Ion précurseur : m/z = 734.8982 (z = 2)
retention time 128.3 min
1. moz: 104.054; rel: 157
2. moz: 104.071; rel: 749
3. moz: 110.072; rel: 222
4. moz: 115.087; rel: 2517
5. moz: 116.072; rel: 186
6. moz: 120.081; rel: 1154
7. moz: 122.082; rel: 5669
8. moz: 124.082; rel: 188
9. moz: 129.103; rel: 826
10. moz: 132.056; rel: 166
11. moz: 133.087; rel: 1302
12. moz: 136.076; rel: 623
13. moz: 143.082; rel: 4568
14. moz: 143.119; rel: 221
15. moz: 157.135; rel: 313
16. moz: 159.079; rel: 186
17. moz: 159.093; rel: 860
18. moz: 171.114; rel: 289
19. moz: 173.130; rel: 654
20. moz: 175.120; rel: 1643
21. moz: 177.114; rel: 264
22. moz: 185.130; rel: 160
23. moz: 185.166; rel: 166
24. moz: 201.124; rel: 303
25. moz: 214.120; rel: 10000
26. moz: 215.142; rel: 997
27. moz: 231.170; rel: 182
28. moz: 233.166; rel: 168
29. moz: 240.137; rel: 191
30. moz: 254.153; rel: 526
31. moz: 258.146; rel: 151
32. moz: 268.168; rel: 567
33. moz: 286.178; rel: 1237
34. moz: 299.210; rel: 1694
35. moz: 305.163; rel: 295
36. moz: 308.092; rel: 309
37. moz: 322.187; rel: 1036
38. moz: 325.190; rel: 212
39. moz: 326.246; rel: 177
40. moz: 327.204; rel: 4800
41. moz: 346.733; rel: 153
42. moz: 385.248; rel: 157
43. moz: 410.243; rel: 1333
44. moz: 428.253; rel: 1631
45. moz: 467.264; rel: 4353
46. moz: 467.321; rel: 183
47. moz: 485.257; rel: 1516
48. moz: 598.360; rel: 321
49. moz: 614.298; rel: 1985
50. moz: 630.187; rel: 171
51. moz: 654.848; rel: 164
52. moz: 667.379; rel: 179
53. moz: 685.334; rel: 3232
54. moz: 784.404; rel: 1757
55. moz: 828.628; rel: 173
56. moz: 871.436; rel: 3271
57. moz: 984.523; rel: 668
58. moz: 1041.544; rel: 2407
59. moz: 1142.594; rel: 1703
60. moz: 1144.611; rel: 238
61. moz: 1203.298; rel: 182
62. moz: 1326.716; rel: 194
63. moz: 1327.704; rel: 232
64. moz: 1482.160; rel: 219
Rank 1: (carb)-VALTGLSVAEYFR (90%)
Mods: carbamylation on the N-terminus
Molecular formula: C67H105N17O20
Precursor mass error: +6.6 ppm
Share of listed intensity explained: 79%
Bonds covered: 11 of 12
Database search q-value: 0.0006
Peaks accounted for: 115.087 = a1+, 120.081 = imm. F, 136.076 = imm. Y, 143.082 = b1+, 143.119 = GL-CO internal, 157.135 = AL-CO internal, 171.114 = GL internal, 173.130 = LS-CO internal, 175.120 = y1+, 185.130 = AL internal, 201.124 = LS internal, 214.120 = b2+, 215.142 = LT internal, 240.137 = GLS-H2O internal, 258.146 = GLS internal, 268.168 = ALT-H2O internal, 286.178 = ALT internal, 299.210 = a3+, 305.163 = y2-NH3+, 322.187 = y2+, 327.204 = b3+, 385.248 = LTGL internal, 410.243 = b4-H2O+, 428.253 = b4+, 467.264 = b5-H2O+, 485.257 = y3+, 598.360 = b6+, 614.298 = y4+, 667.379 = b7-H2O+, 685.334 = y5+, 784.404 = y6+, 871.436 = y7+, 1041.544 = y9+, 1142.594 = y10+, 1326.716 = y12+

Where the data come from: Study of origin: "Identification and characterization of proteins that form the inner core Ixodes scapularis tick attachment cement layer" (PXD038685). Species in the dataset: Ixodes scapularis and Oryctolagus cuniculus. Conditions of this sample: extract: urea protein extract, trypsin digest. Proteins were cut into peptides with trypsin. Instrument of acquisition: Q Exactive HF.